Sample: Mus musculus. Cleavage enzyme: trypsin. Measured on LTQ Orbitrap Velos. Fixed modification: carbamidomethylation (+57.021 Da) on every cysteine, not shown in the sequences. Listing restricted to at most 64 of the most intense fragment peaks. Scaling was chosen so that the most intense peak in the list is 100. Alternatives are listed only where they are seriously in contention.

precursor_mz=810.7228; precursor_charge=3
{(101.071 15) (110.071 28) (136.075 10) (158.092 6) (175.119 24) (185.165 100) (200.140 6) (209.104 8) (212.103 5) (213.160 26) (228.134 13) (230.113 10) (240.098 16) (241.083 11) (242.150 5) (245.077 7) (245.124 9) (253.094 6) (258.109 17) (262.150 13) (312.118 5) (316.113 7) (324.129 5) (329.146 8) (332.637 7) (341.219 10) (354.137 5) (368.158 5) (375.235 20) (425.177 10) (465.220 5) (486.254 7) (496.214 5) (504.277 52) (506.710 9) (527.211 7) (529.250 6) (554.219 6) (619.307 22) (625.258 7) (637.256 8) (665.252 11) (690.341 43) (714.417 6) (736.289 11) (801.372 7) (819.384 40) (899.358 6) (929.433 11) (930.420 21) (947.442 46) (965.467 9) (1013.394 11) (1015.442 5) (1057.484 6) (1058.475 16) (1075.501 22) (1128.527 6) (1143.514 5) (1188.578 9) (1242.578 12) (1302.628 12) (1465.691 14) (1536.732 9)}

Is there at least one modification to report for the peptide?
No modifications to list.

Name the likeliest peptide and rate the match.
- LVQEATDHAYNLQQEADELSR - 0.99

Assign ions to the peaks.
101.07 -> imm(Q), 110.07 -> imm(H), 136.08 -> imm(Y), 158.09 -> y1-NH3, 175.12 -> y1, 185.17 -> a2, 200.14 -> VQ-CO internal, 209.10 -> HA internal, 213.16 -> b2, 228.13 -> VQ internal, 230.11 -> QE-CO internal, 240.10 -> QE-H2O internal, 242.15 -> LQ internal, 245.08 -> DE internal, 245.12 -> y2-NH3, 253.09 -> DH internal, 258.11 -> QE internal, 262.15 -> y2, 316.11 -> EAD internal, 324.13 -> DHA internal, 329.15 -> QEA internal, 341.22 -> b3, 375.24 -> y3, 425.18 -> ATDH internal, 465.22 -> y8-H2O^2, 504.28 -> y4, 529.25 -> y9-H2O^2, 619.31 -> y5, 690.34 -> y6, 801.37 -> y7-H2O, 819.38 -> y7, 929.43 -> y8-H2O, 930.42 -> y8-NH3, 947.44 -> y8, 965.47 -> b9, 1057.48 -> y9-H2O, 1058.48 -> y9-NH3, 1075.50 -> y9, 1128.53 -> b10, 1188.58 -> y10, 1242.58 -> b11, 1302.63 -> y11, 1465.69 -> y12, 1536.73 -> y13